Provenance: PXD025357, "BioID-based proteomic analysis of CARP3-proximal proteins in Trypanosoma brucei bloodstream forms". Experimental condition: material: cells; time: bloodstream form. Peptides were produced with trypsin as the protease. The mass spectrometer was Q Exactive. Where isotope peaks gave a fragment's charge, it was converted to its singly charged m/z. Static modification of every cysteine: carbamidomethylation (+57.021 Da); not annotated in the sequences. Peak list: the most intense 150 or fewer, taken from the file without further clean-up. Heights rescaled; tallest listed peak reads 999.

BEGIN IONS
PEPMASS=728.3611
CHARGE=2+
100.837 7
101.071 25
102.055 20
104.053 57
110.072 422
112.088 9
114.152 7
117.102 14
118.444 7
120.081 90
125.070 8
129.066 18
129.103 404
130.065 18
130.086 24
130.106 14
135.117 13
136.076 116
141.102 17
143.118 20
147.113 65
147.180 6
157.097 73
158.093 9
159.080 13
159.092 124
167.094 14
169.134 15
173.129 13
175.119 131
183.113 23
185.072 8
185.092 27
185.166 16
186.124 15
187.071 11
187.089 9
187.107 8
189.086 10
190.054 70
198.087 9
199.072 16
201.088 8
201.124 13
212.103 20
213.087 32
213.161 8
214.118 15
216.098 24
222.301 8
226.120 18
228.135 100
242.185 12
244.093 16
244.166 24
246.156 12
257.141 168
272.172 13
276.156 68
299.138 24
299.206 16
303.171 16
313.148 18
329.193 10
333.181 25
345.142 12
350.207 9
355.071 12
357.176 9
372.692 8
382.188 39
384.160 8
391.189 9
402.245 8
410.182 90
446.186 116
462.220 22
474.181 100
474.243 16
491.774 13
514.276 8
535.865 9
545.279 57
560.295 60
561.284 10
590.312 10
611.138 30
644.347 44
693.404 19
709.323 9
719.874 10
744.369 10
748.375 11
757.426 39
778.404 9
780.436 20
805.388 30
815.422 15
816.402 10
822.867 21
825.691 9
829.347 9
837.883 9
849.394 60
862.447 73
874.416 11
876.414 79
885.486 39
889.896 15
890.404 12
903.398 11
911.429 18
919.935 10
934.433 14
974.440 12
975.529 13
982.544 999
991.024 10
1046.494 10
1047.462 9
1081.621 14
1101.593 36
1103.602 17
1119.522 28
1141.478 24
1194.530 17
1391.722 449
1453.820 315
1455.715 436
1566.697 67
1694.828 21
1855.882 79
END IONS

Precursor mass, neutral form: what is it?
1454.708 Da, where the mass equals 2 times (m/z − 1.00728).

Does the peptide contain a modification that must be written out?
Yes; acetylation on the N-terminus and oxidation on M1.

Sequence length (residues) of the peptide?
A total of 13 residues.

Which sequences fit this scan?
[Acetyl]-M[Oxidation]FHPQLVAGGANR - confident

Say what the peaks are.
y10 982.544, precursor 1455.715, H immonium 110.072, y1 175.119, a3 446.186, internal VAG 228.135, b3 474.181, b3-CH4SO 410.182, F immonium 120.081, b1 190.054, y11++ 560.295, M immonium 104.053, y6 545.279, y7 644.347, internal FHP 382.188, y9 885.486, y8 757.426, Q immonium 101.071, b7 911.429, y5 474.243, y10++ 491.774, b6-CH4SO 748.375, y1-NH3 158.093, R-NH3 immonium 112.088

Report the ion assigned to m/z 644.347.
The peak at m/z 644.347 is y7: the last 7 residues (VAGGANR), charge 1+.

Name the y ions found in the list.
y1, y5, y6, y7, y8, y9, y10 and y11.

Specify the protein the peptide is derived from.
Proteasome regulatory non-ATPase subunit 11 (Tb10.70.4510, Q38BU2), residues 1 to 13.